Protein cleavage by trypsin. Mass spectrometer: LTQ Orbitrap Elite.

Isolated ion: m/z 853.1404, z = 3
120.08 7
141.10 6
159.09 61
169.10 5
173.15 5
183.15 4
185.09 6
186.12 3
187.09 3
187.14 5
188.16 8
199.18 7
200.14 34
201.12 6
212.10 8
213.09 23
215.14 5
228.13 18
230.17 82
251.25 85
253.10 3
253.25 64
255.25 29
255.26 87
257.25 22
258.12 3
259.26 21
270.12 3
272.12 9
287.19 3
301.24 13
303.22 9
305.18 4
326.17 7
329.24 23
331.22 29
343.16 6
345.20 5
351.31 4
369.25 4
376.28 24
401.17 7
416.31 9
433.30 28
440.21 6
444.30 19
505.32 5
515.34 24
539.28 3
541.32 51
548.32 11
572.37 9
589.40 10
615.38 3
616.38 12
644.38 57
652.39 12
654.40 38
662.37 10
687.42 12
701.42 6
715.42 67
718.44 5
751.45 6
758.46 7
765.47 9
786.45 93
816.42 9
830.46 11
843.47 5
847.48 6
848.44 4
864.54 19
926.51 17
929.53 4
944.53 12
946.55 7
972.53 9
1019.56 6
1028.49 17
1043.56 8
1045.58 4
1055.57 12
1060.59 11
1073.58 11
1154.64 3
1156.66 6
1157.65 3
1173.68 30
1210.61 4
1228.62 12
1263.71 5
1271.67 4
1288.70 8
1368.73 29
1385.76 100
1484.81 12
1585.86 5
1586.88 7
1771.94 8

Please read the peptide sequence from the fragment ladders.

The neutral mass is 2556.399 Da for the 3+ precursor at m/z 853.1404.

y series, reading in from the C-terminus, initial value water plus a proton (19.018):
y1 376.28: +357.26 = K(+229.16)
y3 589.40: +213.12 = maybe G + R, or N + V; order not shown
y4 718.44: +129.04 = E
y5 847.48: +129.04 = E
y6 946.55: +99.07 = V
y7 1060.59: +114.04 = N
y8 1173.68: +113.09 = L/I
y9 1288.70: +115.02 = D
y10 1385.76: +97.06 = P
y11 1484.81: +99.05 = V
y12 1585.86: +101.05 = T
y13 1771.94: +186.08 = W
From the last y ion to the intact peptide (MH+): 785.47 = unidentified residues

b ladder, starting at 1.007 for a proton, read from the N-terminus:
b1 331.22: +330.21 = T with the terminal +229.16
b2 444.30: +113.08 = L/I
b3 515.34: +71.04 = A
b4 644.38: +129.04 = E
b5 715.42: +71.04 = A
b6 786.45: +71.03 = A
b7 972.53: +186.08 = W
b8 1073.58: +101.05 = T

From these steps alone: (+229.16)-TLAEAAWTVPDLNVEE(213.12 Da)K(+229.16). Leu and Ile weigh the same, so both are written L.

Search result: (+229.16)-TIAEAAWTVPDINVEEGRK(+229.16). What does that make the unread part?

GR weighs 213.123, for the gap of 213.12.
The whole peptide comes to 2556.395 Da, against 2556.399 measured.

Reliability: 95%
Peak assignments: 376.28 = y1, 589.40 = y3, 718.44 = y4, 847.48 = y5, 946.55 = y6, 1060.59 = y7, 1173.68 = y8, 1288.70 = y9, 1385.76 = y10, 1484.81 = y11, 1585.86 = y12, 1771.94 = y13, 331.22 = b1, 444.30 = b2, 515.34 = b3, 644.38 = b4, 715.42 = b5, 786.45 = b6, 972.53 = b7, 1073.58 = b8, 572.37 = y3-NH3, 701.42 = y4-NH3, 830.46 = y5-NH3, 929.53 = y6-NH3, 1043.56 = y7-NH3, 1156.66 = y8-NH3, 1271.67 = y9-NH3, 1368.73 = y10-NH3, 1055.57 = b8-H2O, 1154.64 = b9-H2O, 303.22 = a1, 416.31 = a2, 616.38 = a4, 687.42 = a5, 758.46 = a6, 944.53 = a7, 185.09 = PD-CO internal, 200.14 = IN-CO internal, 201.12 = TV internal, 213.09 = PD internal, 228.13 = IN internal, 258.12 = AW internal, 272.12 = AEA internal, 326.17 = PDI internal, 343.16 = DIN internal, 440.21 = PDIN internal, 539.28 = PDINV internal, 159.09 = imm(W), 230.17 = intact tag, 1586.88 = y12 iso1